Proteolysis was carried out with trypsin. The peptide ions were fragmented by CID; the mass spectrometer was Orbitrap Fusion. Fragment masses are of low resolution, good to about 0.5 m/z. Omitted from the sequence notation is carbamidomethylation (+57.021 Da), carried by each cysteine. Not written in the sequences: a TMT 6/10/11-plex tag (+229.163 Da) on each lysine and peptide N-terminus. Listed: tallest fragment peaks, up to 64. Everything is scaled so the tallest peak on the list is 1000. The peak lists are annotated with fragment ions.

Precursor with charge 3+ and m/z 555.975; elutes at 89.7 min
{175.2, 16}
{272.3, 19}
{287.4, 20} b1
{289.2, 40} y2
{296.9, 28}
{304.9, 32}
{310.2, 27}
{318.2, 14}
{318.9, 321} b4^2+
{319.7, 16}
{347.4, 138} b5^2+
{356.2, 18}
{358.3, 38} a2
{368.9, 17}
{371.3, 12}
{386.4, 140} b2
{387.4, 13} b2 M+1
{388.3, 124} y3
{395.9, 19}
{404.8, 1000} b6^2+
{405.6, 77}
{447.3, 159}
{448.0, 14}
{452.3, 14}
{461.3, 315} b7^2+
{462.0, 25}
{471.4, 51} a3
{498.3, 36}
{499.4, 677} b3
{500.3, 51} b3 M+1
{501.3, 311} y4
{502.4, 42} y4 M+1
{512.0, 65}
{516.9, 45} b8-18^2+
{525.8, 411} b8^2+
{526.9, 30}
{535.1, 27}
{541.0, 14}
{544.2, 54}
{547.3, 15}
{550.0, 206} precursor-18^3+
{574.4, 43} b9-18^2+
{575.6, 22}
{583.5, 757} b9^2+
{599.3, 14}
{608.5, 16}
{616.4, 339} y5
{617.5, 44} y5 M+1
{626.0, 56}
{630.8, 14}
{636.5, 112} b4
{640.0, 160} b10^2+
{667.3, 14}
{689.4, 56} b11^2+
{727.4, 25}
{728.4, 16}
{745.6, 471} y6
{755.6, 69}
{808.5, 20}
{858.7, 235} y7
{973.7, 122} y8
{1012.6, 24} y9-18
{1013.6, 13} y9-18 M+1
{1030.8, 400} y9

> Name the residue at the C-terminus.
Arginine [R].

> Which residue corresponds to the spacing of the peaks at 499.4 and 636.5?
The match is histidine (H): gap 137.1, residue mass 137.1.

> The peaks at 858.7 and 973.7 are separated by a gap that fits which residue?
Gap: 115.0 | Match: aspartate (D) | Residue mass: 115.0

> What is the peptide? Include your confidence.
GVIHGDLEDIVNR
Chance of being right: 99%

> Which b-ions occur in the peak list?
b1, b2, b3, b4, b5, b6, b7, b8, b9, b10 and b11.

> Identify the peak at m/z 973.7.
The ion observed at m/z 973.7 is y8. It represents the last 8 residues (DLEDIVNR), charge 1+.

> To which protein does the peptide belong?
Fe-hydrogenase (PAPYR_6388, A0ABQ8UFD4), residues 42 to 54 (not unique: other genes encoding it, 2).